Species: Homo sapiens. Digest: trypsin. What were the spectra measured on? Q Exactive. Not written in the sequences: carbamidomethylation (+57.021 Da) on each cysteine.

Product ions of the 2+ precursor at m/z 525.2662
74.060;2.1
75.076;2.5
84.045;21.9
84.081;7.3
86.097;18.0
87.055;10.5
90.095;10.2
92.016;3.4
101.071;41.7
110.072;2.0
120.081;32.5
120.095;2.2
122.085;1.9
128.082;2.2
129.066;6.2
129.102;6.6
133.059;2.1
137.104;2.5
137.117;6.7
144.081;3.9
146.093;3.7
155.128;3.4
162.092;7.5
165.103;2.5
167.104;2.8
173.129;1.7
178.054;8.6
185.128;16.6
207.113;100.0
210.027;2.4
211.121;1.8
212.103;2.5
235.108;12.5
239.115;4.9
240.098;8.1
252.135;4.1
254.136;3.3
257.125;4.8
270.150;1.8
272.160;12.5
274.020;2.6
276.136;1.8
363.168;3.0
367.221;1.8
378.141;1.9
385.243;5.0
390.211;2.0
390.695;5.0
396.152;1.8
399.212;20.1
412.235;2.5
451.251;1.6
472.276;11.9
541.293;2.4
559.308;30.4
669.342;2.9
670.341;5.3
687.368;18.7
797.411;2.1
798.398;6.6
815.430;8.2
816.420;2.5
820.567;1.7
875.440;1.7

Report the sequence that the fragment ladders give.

Precursor neutral mass is 1048.518 Da (m/z 525.2662, charge state 2+).

y ladder from the C-terminus, baseline water + proton = 19.018:
y1 185.128: +166.110 = R(+10.01)
y2 272.160: +87.032 = S
y3 385.243: +113.083 = L/I
y4 472.276: +87.033 = S
y5 559.308: +87.032 = S
y6 687.368: +128.060 = Q
y7 815.430: +128.062 = Q
Delta (MH+ - last y): 234.10 = possibly A + Y, or F + S, or H + P

b series, N-terminal end first, starting from the mass of a proton (1.007):
b2 235.108: +234.101 = possibly A + Y, or F + S, or H + P
b3 363.168: +128.060 = Q

What the steps support is <gap 234.101>QQSSLSR[Label:13C(6)15N(4)]; they leave the rest open. Read L as L or I.

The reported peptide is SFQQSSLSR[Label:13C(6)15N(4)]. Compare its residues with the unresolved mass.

SF weighs 234.100, for the gap of 234.101.
Its calculated mass is 1048.518 Da, and the precursor gives 1048.518.

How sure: 99%
Peak labels: 207.113: a2; 101.071: imm. Q; 120.081: imm. F; 559.308: y5; 84.045: imm. Q-NH3; 399.212: y7-H2O++; 687.368: y6; 86.097: imm. L/I; 185.128: y1; 235.108: b2; 272.160: y2; 472.276: y4; 815.430: y7; 798.398: y7-NH3; 670.341: y6-NH3; 385.243: y3; 257.125: int QQ; 363.168: b3; 541.293: y5-H2O; 797.411: y7-H2O; 276.136: int FQ